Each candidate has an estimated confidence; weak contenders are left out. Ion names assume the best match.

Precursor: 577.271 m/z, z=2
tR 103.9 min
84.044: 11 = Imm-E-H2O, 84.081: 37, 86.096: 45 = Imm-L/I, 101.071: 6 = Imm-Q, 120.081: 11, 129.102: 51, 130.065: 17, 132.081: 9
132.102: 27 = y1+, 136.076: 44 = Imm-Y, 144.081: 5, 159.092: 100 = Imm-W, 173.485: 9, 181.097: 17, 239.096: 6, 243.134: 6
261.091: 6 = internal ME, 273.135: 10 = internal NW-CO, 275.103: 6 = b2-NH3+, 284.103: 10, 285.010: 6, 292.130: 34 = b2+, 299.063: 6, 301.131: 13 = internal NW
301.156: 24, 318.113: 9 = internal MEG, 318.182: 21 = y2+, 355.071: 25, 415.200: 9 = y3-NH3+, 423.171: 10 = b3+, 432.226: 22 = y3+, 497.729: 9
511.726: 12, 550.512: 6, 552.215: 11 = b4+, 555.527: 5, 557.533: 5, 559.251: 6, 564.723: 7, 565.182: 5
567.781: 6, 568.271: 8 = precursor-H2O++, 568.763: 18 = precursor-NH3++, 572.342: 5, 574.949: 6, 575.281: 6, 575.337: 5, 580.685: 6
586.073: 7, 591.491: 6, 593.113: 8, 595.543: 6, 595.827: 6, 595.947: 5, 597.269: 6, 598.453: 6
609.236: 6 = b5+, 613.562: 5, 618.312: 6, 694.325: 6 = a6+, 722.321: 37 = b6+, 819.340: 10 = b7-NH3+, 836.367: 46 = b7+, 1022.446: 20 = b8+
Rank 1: YQMEGLNWL, 99%
Molecular formula: C53H76N12O15S
Calculated monoisotopic mass: 1152.5274 Da
Share of listed intensity explained: 58%
Backbone bonds with an ion: 7 of 8
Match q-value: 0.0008
Protein: Chromodomain-helicase-DNA-binding protein 4 (CHD4, Q14839)
Stretches of unproven order: Y1-Q2

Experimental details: The specimen is from Homo sapiens. Sample details: run type: fraction series; strain: SK-N-MC expressing HLA-A*02:01; material: cells; health: Ewing sarcoma; treatment: interferon gamma; dose: 100 IU/mL; time: 24 h; extract: HLA class I peptides (bb7.2 immunoprecipitation); fraction: 6. Protease: none. Note that the data were acquired on Orbitrap Fusion with HCD fragmentation.